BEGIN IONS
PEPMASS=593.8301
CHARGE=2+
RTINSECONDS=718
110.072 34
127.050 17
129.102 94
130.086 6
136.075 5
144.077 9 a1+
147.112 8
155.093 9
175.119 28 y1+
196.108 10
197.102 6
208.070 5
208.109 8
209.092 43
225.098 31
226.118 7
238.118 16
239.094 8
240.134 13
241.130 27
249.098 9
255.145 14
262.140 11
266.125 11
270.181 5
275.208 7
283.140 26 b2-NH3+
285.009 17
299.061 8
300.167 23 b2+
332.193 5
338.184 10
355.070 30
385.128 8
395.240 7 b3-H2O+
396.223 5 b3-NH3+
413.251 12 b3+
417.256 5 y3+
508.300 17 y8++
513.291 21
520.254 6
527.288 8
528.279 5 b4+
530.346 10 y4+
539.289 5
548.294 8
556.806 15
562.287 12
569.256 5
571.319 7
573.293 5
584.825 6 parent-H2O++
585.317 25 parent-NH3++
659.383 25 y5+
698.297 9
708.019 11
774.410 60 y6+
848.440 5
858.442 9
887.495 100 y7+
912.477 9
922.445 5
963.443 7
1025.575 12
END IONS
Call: [Carbamidomethyl]-NKLDELNKR
ID confidence: medium
Also possible: NK[Carbamidomethyl]LDELNKR (very low)
Neutral mass: 1185.646 Da

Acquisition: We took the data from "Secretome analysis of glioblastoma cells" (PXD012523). Sample origin: Homo sapiens. Sample conditions: strain: LN308 glioblastoma cell line; material: conditioned medium (secretome); medium: serum-free DMEM; extract: ethanol-precipitated proteins, tryptic digest. Proteolytic enzyme: trypsin. Measured on Q Exactive (HCD).